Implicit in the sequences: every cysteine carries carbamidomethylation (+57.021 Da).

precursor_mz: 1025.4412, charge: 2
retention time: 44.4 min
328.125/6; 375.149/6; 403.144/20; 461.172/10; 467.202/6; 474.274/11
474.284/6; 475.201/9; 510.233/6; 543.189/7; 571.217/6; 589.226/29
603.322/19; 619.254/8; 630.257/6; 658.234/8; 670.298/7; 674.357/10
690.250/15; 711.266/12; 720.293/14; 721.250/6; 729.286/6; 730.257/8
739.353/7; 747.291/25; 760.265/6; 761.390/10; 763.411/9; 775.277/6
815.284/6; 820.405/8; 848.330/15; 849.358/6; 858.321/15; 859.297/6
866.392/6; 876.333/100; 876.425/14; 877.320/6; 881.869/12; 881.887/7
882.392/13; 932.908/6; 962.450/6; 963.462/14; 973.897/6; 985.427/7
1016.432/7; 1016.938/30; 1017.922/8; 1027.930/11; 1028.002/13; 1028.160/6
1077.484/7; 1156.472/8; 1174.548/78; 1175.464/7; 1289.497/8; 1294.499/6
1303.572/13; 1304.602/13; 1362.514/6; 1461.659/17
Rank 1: WTGEDSAEPNSDSAEWIR (almost certain, 99%)
Precursor mass error: -1.6 ppm
Share of listed intensity explained: 59%
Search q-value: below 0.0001
Source protein: Extracellular superoxide dismutase [Cu-Zn] (SOD3, P08294)
Position in protein: 19-36
Organism: Homo sapiens
Precursor neutral mass: 2048.868 Da
Specificity: one end was not made by the enzyme
Order not fixed by the main ion series: W1-T2, G3-D5, S6-A7, W16-R18
Identified fragments: 876.333 = b8, 1174.548 = y10, 1016.938 = prec-NH3²⁺, 589.226 = b5, 747.291 = b7, 403.144 = internal TGED, 603.322 = y4, 1461.659 = y13, 858.321 = b8-H2O, 963.462 = y8, 876.425 = y7, 882.392 = y16²⁺ M+1, 1303.572 = y11, 761.390 = y6, 674.357 = y5, 1289.497 = b12, 658.234 = b6-H2O, 1156.472 = b11-H2O, 1077.484 = y9, 881.887 = y16²⁺, 1016.432 = prec-H2O²⁺, 729.286 = b7-H2O, 571.217 = b5-H2O, 474.284 = y3

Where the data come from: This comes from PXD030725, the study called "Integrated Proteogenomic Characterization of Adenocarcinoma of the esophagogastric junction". The sample was obtained from Homo sapiens. Tissue ground under liquid nitrogen, lysed, TCA precipitated, trypsin digested; phosphopeptides enriched by IMAC; nanoElute reversed-phase gradient, timsTOF Pro in PASEF mode. Sample details: material: esophagogastric junction tissue. Digestion of the proteins employed trypsin.